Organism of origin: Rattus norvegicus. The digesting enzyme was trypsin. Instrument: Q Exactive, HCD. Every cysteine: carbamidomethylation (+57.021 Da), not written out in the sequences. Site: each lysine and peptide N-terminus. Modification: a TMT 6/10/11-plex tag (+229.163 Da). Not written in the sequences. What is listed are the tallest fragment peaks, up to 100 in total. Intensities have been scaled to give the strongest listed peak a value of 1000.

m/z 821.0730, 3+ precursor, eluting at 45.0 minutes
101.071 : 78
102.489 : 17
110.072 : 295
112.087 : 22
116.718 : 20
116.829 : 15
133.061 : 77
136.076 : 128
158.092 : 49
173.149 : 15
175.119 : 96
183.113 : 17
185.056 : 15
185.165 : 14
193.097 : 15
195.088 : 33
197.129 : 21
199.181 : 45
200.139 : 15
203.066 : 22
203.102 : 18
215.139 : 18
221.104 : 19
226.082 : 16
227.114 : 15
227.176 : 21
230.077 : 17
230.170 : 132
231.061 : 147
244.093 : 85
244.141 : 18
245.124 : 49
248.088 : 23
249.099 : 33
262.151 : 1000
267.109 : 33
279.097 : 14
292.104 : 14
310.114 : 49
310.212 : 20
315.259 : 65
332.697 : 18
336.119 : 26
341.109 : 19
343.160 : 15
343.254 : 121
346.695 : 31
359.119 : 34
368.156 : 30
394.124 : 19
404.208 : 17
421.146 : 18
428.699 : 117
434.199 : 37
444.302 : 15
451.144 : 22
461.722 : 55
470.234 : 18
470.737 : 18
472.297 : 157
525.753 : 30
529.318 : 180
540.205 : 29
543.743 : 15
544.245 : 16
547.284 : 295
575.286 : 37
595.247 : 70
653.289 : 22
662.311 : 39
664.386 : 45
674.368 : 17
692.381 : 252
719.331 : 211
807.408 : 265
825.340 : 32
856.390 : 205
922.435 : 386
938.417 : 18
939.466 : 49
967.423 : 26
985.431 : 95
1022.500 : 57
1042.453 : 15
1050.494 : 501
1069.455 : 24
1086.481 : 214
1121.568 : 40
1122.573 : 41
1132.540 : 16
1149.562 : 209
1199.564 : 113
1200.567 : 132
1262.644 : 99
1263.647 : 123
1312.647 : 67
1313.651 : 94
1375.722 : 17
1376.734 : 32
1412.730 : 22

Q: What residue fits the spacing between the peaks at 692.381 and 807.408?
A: Observed 115.027, residue mass 115.027, matched to aspartate (D).

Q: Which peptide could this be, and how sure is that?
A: IEGYDDQVLITEHGDLGN[Deamidated]SR [99%]

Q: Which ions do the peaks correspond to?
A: Imm-Q = 101.071, Imm-H = 110.072, Imm-R-NH3 = 112.087, Imm-Y = 136.076, y1-NH3 = 158.092, y1 = 175.119, internal N[Deamidated]S-H2O = 185.056, internal HG = 195.088, internal IT-H2O = 197.129, internal LI-CO = 199.181, internal N[Deamidated]S = 203.066, internal IT = 215.139, internal LI = 227.176, tag ion = 230.170, internal DD = 231.061, internal DQ = 244.093, y2-H2O = 244.141, y2-NH3 = 245.124, internal EH-H2O = 249.099, y2 = 262.151, internal EH = 267.109, internal YD = 279.097, internal HGD = 310.114, a1 = 315.259, internal GYD = 336.119, internal DQV = 343.160, b1 = 343.254, internal DDQ = 359.119, internal TEH = 368.156, internal YDD = 394.124, y8 2+ = 428.699, y4 = 434.199, a2 = 444.302, internal GYDD = 451.144, b2 = 472.297, b3 = 529.318, y10 2+ = 543.743, y10 2+ isotope = 544.245, y5 = 547.284, y6 = 662.311, a4 = 664.386, b4-H2O = 674.368, b4 = 692.381, y7 = 719.331, b5 = 807.408, y8 = 856.390, b6 = 922.435, y9-H2O = 967.423, y9 = 985.431, a7 = 1022.500, b7 = 1050.494, y10-NH3 = 1069.455, y10 = 1086.481, a8 = 1121.568, a8 isotope = 1122.573, b8-NH3 = 1132.540, b8 = 1149.562, y11 = 1199.564, y11 isotope = 1200.567, b9 = 1262.644, b9 isotope = 1263.647, y12 = 1312.647, y12 isotope = 1313.651, b10 = 1375.722

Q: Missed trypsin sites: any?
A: No missed sites.